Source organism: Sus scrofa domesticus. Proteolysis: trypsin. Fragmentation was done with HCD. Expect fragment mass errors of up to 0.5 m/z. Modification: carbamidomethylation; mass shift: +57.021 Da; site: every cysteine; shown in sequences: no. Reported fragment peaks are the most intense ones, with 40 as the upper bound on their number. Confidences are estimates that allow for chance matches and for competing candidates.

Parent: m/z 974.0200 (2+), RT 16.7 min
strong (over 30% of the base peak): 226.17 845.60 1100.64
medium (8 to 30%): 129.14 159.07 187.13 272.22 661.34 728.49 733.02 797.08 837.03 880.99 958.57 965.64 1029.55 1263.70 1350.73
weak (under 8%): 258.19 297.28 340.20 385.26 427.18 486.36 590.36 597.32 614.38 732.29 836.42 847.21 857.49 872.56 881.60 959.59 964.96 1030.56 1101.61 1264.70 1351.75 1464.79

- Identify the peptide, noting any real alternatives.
  SVAPKNSYAATENKTLPR
ID confidence: 99%
Other contenders: none found

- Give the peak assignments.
  y15++ 845.60
y10+ 1100.64
y16++ 880.99
y9+ 1029.55
y12+ 1350.73
y11+ 1263.70
y8+ 958.57
b2+ 187.13
y2+ 272.22
y13++ 733.02
a2+ 159.07
y14++ 797.08
y6+ 728.49
y10+ iso1 1101.61
y4+ 486.36
y15-H2O++ 836.42
y7+ 857.49
y13+ 1464.79
y12+ iso1 1351.75
b3+ 258.19
parent-H2O++ 964.96
y3+ 385.26
b6+ 597.32
y5+ 614.38
y9+ iso1 1030.56
y11+ iso1 1264.70
y8+ iso1 959.59

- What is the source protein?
  BAR/IMD domain-containing adapter protein 2 (BAIAP2, A0A8D1ZMC7), residues 347 to 364; it is shared, with other genes numbering 4.

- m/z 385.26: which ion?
  Identity of m/z 385.26: y3+ - the last 3 residues (LPR), charge 1+.